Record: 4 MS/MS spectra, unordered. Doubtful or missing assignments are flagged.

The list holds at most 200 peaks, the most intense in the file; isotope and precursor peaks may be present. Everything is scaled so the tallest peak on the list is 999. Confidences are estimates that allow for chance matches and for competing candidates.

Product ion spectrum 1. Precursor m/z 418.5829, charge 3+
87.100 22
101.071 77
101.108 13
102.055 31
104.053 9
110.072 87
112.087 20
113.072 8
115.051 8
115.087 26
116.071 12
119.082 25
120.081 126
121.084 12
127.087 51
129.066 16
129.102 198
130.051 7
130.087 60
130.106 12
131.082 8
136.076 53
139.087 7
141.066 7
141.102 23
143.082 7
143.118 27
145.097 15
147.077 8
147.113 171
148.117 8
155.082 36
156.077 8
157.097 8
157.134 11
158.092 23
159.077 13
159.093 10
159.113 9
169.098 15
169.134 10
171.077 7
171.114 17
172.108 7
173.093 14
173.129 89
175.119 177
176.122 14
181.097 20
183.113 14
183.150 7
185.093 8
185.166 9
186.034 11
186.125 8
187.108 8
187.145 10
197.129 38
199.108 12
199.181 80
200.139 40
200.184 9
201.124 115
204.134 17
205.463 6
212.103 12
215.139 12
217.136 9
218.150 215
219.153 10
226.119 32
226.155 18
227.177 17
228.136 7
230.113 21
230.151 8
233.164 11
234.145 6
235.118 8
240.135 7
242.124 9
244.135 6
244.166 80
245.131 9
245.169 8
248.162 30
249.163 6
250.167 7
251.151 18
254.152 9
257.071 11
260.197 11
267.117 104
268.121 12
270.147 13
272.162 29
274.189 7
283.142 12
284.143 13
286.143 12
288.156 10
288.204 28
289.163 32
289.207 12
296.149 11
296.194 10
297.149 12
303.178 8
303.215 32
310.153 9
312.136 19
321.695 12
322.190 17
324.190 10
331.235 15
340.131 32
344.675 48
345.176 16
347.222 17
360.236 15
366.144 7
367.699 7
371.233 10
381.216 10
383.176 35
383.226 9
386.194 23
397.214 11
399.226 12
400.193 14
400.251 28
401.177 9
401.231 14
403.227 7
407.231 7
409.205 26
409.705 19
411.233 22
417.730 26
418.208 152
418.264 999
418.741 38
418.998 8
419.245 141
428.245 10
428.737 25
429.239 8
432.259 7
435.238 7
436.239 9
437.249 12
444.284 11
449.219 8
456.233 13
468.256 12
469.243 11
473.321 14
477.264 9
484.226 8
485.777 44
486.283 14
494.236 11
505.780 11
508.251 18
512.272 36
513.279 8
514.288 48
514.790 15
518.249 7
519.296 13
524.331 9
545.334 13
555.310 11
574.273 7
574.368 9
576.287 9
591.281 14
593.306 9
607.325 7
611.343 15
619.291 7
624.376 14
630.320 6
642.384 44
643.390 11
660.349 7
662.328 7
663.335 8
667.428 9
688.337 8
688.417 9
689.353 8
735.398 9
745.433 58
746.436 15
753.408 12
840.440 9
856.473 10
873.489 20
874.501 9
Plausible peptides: {"ILGPQGNTIK(cam)R": "70%"}
Annotation: 175.119 y(1), 360.236 y(2), 473.321 y(3), 574.368 y(4), 688.417 y(5), 745.433 y(6), 873.489 y(7), 437.249 y(7)++, 485.777 y(8)++, 514.288 y(9)++, 227.177 b(2), 158.092 y(1)-NH3, 172.108 y(2)-NH3++, 856.473 y(7)-NH3, 428.245 y(7)-H2O++, 428.737 y(7)-NH3++, 477.264 y(8)-NH3++, 505.780 y(9)-NH3++, 199.181 a(2), 101.071 immonium Q, 112.087 immonium R-NH3, 176.122 y(1) 13C, 200.184 a(2) 13C, 429.239 y(7)-NH3++ 13C, 486.283 y(8)++ 13C, 514.790 y(9)++ 13C, 746.436 y(6) 13C

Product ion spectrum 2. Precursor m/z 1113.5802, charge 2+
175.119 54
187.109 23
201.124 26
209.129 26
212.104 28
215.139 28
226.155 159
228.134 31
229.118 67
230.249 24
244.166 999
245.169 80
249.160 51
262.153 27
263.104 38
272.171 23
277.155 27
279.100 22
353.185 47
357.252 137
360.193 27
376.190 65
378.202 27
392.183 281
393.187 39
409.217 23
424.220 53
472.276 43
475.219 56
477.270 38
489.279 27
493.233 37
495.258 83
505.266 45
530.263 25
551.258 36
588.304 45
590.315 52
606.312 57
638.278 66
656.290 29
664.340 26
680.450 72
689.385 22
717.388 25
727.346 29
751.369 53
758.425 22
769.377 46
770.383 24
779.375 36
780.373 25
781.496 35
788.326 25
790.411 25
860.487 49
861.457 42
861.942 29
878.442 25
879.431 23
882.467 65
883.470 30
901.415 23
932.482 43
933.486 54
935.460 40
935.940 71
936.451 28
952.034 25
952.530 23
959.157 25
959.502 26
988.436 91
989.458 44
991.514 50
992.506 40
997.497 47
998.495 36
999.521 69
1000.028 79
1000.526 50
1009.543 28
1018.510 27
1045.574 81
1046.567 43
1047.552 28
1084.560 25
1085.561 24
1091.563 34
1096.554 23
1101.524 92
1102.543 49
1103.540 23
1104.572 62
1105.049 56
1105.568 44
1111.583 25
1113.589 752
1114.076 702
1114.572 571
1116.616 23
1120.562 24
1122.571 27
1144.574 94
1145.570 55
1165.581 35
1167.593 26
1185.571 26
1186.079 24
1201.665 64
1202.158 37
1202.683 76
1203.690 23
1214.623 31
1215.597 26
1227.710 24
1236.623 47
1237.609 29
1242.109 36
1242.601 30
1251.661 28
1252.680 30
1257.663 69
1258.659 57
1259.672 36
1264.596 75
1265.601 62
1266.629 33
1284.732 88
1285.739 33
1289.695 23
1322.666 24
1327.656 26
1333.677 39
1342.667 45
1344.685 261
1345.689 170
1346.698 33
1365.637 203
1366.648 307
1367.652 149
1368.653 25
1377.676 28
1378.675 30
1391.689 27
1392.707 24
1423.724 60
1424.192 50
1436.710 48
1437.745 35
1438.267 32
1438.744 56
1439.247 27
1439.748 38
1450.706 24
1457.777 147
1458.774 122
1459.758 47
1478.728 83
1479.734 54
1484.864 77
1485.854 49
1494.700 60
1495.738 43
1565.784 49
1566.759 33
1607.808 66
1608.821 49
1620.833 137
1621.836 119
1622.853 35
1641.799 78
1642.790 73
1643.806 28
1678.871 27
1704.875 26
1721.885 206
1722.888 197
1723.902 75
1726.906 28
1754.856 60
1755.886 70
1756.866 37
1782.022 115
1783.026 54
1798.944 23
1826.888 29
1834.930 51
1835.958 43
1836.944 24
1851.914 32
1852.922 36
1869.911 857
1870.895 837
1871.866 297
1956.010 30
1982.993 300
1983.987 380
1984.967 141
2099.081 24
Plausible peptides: {"LDYITYLSIFDQLFDIPK with a sodium ion in place of a proton (+21.982 Da); the site is not settled": "90%"}
Protein: Splicing factor 3A subunit 3 (SF3A3, Q12874); Protein's organism: Homo sapiens
Annotation: 244.166 y(2), 357.252 y(3), 472.276 y(4), 860.487 y(7), 997.497 y(8), 1144.574 y(9), 1257.663 y(10), 1344.685 y(11), 1457.777 y(12), 1620.833 y(13), 1721.885 y(14), 861.457 y(14)++, 1834.930 y(15), 999.521 y(16)++, 229.118 b(2), 392.183 b(3), 505.266 b(4), 606.312 b(5), 769.377 b(6), 882.467 b(7), 1366.648 b(11), 1494.700 b(12), 1607.808 b(13), 1754.856 b(14), 1869.911 b(15), 1982.993 b(16), 226.155 y(2)-H2O, 1327.656 y(11)-NH3, 664.340 y(11)-NH3++, 1704.875 y(14)-NH3, 588.304 b(5)-H2O, 751.369 b(6)-H2O, 1851.914 b(15)-H2O, 201.124 a(2), 477.270 a(4), 1104.572 precursor-H2O++, 1105.049 precursor-NH3++, 215.139 internal IT, 249.160 internal YI-CO, 263.104 internal FD, 277.155 internal YI, 279.100 internal DY, 360.193 internal YIT-H2O, 376.190 internal LFD, 378.202 internal YIT, 493.233 internal DYIT, 245.169 y(2) 13C, 393.187 b(3) 13C, 770.383 b(6) 13C, 883.470 b(7) 13C, 998.495 y(8) 13C, 1000.028 y(16)++ 13C, 1000.526 y(16)++ 13C2, 1145.570 y(9) 13C, 1258.659 y(10) 13C, 1259.672 y(10) 13C2, 1345.689 y(11) 13C, 1346.698 y(11) 13C2, 1367.652 b(11) 13C, 1368.653 b(11) 13C2, 1458.774 y(12) 13C, 1608.821 b(13) 13C, 1621.836 y(13) 13C, 1622.853 y(13) 13C2, 1722.888 y(14) 13C, 1723.902 y(14) 13C2, 1852.922 b(15)-H2O 13C, 1983.987 b(16) 13C

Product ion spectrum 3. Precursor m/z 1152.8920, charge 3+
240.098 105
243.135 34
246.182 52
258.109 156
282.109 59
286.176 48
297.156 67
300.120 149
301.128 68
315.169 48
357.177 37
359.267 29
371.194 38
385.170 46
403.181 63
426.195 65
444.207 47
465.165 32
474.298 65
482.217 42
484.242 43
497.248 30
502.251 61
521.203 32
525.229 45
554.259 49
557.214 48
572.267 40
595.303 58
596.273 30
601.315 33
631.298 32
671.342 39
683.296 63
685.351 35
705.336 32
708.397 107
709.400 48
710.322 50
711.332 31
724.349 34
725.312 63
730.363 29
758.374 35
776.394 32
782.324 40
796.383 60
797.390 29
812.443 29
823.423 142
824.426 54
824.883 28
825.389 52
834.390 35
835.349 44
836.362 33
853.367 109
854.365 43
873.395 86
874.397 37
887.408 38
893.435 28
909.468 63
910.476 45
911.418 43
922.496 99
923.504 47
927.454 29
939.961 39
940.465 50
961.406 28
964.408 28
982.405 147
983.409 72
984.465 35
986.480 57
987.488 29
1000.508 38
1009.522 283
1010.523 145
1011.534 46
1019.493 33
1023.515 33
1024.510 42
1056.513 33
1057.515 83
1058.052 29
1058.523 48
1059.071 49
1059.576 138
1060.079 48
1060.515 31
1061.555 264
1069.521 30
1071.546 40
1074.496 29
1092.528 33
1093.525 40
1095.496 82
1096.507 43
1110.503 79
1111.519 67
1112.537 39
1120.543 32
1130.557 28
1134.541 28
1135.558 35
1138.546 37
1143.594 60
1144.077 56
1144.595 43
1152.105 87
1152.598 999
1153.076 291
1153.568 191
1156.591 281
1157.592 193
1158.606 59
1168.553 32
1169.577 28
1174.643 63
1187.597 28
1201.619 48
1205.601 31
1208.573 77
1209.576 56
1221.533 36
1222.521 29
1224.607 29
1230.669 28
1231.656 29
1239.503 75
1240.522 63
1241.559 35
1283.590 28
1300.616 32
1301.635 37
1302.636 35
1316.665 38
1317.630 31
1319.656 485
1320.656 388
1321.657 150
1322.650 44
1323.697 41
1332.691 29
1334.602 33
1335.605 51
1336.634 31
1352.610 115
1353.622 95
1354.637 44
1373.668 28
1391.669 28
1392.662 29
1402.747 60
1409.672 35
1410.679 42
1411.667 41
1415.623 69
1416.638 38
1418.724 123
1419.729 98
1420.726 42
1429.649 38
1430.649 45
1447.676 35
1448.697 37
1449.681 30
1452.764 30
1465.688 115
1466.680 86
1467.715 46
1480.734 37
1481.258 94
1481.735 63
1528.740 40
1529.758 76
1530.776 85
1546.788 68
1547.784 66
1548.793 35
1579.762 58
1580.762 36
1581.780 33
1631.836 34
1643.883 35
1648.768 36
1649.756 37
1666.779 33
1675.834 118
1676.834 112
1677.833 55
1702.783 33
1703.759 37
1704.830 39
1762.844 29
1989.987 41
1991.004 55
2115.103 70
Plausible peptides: {"EQPSDPQAEQELINSIEQVYFSVDSFDIVK via the M+2 peak": "95%"}
Elemental formula: C153H232N36O55; Calculated monoisotopic mass: 3453.6464 Da; Matched intensity: 44%; Backbone bonds with an ion: 21 of 29; Protein: Syndetin (VPS50, Q96JG6); Protein's organism: Homo sapiens
Annotation: 246.182 y(2), 359.267 y(3), 474.298 y(4), 708.397 y(6), 823.423 y(7), 922.496 y(8), 1009.522 y(9), 1156.591 y(10), 1319.656 y(11), 1418.724 y(12), 1546.788 y(13), 1675.834 y(14), 1989.987 y(17), 1301.635 y(22)++, 258.109 b(2), 557.214 b(5), 782.324 b(7), 853.367 b(8), 982.405 b(9), 1239.503 b(11), 1352.610 b(12), 1465.688 b(13), 1666.779 b(15), 1529.758 y(13)-NH3, 986.480 y(17)-H2O++, 1392.662 y(24)-NH3++, 240.098 b(2)-H2O, 835.349 b(8)-H2O, 964.408 b(9)-H2O, 1334.602 b(12)-H2O, 1447.676 b(13)-H2O, 1648.768 b(15)-H2O, 1762.844 b(16)-NH3, 243.135 internal EL, 282.109 internal PSD-H2O, 297.156 internal PQA, 300.120 internal PSD, 315.169 internal INS, 357.177 internal EQV, 371.194 internal QEL, 444.207 internal NSIE, 465.165 internal DSFD, 525.229 internal PSDPQ, 554.259 internal PQAEQ, 596.273 internal PSDPQA, 709.400 y(6) 13C, 824.426 y(7) 13C, 854.365 b(8) 13C, 923.504 y(8) 13C, 983.409 b(9) 13C, 1010.523 y(9) 13C, 1011.534 y(9) 13C2, 1157.592 y(10) 13C, 1320.656 y(11) 13C, 1321.657 y(11) 13C2, 1322.650 y(11) 13C3, 1335.605 b(12)-H2O 13C, 1353.622 b(12) 13C, 1354.637 b(12) 13C2, 1419.729 y(12) 13C, 1420.726 y(12) 13C2, 1466.680 b(13) 13C, 1547.784 y(13) 13C, 1548.793 y(13) 13C2, 1676.834 y(14) 13C, 1677.833 y(14) 13C2, 1991.004 y(17) 13C

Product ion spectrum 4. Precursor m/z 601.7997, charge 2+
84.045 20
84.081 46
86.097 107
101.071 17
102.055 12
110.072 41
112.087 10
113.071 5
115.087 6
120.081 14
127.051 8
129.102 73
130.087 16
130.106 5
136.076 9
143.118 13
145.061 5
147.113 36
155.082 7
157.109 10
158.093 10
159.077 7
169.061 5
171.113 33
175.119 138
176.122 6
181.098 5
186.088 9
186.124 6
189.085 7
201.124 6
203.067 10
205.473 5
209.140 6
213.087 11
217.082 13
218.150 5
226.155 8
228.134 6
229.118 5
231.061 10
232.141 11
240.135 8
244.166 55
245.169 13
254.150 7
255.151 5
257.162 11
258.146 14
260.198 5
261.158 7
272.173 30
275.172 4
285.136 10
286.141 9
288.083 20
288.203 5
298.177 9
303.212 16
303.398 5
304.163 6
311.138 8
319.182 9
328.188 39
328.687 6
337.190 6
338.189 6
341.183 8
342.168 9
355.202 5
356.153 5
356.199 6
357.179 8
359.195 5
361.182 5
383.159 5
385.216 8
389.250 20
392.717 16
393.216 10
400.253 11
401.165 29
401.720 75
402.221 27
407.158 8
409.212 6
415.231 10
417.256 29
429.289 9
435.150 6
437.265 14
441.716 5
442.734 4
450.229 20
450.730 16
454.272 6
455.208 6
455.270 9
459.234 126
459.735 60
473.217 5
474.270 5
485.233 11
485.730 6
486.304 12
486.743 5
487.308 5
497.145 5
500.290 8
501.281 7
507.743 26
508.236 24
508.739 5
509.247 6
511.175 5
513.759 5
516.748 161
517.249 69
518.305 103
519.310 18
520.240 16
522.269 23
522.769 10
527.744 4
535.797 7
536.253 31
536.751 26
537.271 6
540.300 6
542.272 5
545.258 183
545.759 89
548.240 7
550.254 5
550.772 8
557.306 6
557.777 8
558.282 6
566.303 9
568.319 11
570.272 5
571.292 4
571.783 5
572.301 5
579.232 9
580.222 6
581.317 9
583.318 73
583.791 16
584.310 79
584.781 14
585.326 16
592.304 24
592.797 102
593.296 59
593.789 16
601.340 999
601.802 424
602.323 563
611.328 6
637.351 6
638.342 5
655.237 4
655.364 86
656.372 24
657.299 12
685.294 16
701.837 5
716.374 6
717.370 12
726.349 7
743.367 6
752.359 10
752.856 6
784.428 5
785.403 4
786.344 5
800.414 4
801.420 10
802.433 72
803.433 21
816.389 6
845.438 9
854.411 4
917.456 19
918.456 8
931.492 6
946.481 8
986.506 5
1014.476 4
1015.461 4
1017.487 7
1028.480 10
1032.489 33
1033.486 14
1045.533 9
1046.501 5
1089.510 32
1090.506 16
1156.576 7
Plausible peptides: {"LGN(deam)DFHTNKR": "99%"}
Elemental formula: C51H79N17O17; Calculated monoisotopic mass: 1201.5840 Da; Mass error: +0.7 ppm; Matched intensity: 49%; Backbone bonds with an ion: 9 of 9; Protein: Small ribosomal subunit protein eS17 (RPS17, P08708); Protein's organism: Homo sapiens
Annotation: 175.119 y(1), 303.212 y(2), 417.256 y(3), 518.305 y(4), 655.364 y(5), 328.188 y(5)++, 802.433 y(6), 401.720 y(6)++, 917.456 y(7), 459.234 y(7)++, 1032.489 y(8), 516.748 y(8)++, 1089.510 y(9), 545.258 y(9)++, 171.113 b(2), 401.165 b(4), 548.240 b(5), 685.294 b(6), 786.344 b(7), 1028.480 b(9), 157.109 y(1)-H2O, 158.093 y(1)-NH3, 500.290 y(4)-H2O, 501.281 y(4)-NH3, 637.351 y(5)-H2O, 638.342 y(5)-NH3, 319.182 y(5)-H2O++, 784.428 y(6)-H2O, 785.403 y(6)-NH3, 392.717 y(6)-H2O++, 450.229 y(7)-H2O++, 1014.476 y(8)-H2O, 1015.461 y(8)-NH3, 507.743 y(8)-H2O++, 508.236 y(8)-NH3++, 536.253 y(9)-H2O++, 383.159 b(4)-H2O, 143.118 a(2), 258.146 a(3), 520.240 a(5), 657.299 a(6), 592.797 precursor-H2O++, 601.802 precursor++, 203.067 internal N(deam)D-CO, 231.061 internal N(deam)D, 285.136 internal FH, 288.083 internal GN(deam)D, 435.150 internal GN(deam)DF, 84.081 immonium K-NH3, 86.097 immonium L/I, 110.072 immonium H, 112.087 immonium R-NH3, 120.081 immonium F, 176.122 y(1) 13C, 328.687 y(5)++ 13C, 393.216 y(6)-H2O++ 13C, 402.221 y(6)++ 13C, 450.730 y(7)-H2O++ 13C, 459.735 y(7)++ 13C, 508.739 y(8)-NH3++ 13C, 517.249 y(8)++ 13C, 519.310 y(4) 13C, 536.751 y(9)-H2O++ 13C, 545.759 y(9)++ 13C, 593.296 precursor-H2O++ 13C, 656.372 y(5) 13C, 803.433 y(6) 13C, 918.456 y(7) 13C, 1033.486 y(8) 13C, 1090.506 y(9) 13C

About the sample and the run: The sample was prepared from Homo sapiens. The digest was prepared with trypsin. Acquisition details: instrument Q Exactive HF, fragmentation HCD.